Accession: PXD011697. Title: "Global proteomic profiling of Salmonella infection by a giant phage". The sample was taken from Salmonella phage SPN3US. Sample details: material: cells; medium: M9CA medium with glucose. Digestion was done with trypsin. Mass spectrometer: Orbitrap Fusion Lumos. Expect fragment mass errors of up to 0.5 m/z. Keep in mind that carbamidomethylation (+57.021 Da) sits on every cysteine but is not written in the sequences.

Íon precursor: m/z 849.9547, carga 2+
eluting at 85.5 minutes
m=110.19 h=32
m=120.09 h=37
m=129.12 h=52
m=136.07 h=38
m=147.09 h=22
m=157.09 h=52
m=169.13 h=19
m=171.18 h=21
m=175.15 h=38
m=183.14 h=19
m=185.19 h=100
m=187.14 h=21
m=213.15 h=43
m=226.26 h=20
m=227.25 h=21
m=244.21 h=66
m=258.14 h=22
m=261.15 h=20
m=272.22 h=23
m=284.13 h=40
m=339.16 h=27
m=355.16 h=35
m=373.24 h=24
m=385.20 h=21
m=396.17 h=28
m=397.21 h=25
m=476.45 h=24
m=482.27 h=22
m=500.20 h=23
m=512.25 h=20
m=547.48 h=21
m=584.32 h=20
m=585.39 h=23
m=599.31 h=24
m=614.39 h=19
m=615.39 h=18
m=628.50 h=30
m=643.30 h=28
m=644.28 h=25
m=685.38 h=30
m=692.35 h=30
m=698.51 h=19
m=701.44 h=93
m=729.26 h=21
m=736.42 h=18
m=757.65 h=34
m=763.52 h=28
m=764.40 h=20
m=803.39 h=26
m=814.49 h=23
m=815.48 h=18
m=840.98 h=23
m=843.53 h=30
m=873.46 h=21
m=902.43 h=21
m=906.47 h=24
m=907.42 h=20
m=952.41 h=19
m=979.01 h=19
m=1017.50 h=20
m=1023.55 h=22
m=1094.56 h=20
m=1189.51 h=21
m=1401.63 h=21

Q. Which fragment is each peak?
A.
- y_1, 147.09
- y_2, 244.21
- y_3, 373.24
- y_5, 585.39
- y_6, 803.39
- y_7, 902.43
- y_8, 1017.50
- y_10, 1189.51
- y_12, 1401.63
- y_12^2, 701.44
- y_14^2, 814.49
- b_2, 185.19
- y_1-H2O, 129.12
- y_2-H2O, 226.26
- y_2-NH3, 227.25
- a_2, 157.09
- a_5, 482.27
- p-H2O^2, 840.98

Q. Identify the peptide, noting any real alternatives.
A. ALLPDATDVW[Dioxidation]VIEPK
How sure: strong, 90%